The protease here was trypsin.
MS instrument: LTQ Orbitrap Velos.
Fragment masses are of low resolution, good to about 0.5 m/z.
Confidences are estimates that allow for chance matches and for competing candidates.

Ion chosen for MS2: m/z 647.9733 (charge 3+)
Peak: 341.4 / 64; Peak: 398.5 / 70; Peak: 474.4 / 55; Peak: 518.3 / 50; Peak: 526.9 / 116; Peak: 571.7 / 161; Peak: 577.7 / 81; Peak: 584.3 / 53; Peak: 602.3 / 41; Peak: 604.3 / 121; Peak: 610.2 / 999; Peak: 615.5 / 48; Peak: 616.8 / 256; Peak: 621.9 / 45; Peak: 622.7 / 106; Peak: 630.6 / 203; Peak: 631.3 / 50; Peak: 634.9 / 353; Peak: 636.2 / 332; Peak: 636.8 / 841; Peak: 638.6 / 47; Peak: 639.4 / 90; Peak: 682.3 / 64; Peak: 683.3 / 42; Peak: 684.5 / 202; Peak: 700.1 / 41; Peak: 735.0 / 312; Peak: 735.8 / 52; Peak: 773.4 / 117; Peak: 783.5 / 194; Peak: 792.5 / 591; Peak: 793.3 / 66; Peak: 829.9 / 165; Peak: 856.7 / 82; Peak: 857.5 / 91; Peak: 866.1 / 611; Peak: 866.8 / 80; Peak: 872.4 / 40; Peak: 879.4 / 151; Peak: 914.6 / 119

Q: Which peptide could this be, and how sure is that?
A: NPFDTVTDQELEDYKK
Match confidence: confident, 99%
Could also be: n/a

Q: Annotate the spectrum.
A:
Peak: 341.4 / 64 unassigned; Peak: 398.5 / 70 y6++; Peak: 474.4 / 55 b4+; Peak: 518.3 / 50 unassigned; Peak: 526.9 / 116 y8++; Peak: 571.7 / 161 unassigned; Peak: 577.7 / 81 y14+++; Peak: 584.3 / 53 y9++; Peak: 602.3 / 41 unassigned; Peak: 604.3 / 121 unassigned; Peak: 610.2 / 999 y15+++; Peak: 615.5 / 48 unassigned; Peak: 616.8 / 256 unassigned; Peak: 621.9 / 45 b11-H2O++; Peak: 622.7 / 106 unassigned; Peak: 630.6 / 203 unassigned; Peak: 631.3 / 50 unassigned; Peak: 634.9 / 353 y10++; Peak: 636.2 / 332 unassigned; Peak: 636.8 / 841 unassigned; Peak: 638.6 / 47 unassigned; Peak: 639.4 / 90 unassigned; Peak: 682.3 / 64 y5+; Peak: 683.3 / 42 unassigned; Peak: 684.5 / 202 y11++; Peak: 700.1 / 41 unassigned; Peak: 735.0 / 312 y12++; Peak: 735.8 / 52 unassigned; Peak: 773.4 / 117 unassigned; Peak: 783.5 / 194 y13-H2O++; Peak: 792.5 / 591 y13++; Peak: 793.3 / 66 unassigned; Peak: 829.9 / 165 unassigned; Peak: 856.7 / 82 unassigned; Peak: 857.5 / 91 unassigned; Peak: 866.1 / 611 y14++; Peak: 866.8 / 80 unassigned; Peak: 872.4 / 40 b8-H2O+; Peak: 879.4 / 151 unassigned; Peak: 914.6 / 119 y15++

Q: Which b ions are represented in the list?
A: b4.

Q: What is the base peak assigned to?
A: The peak at m/z 610.2 belongs to y15+++, i.e. the last 15 residues (PFDTVTDQELEDYKK), charge 3+.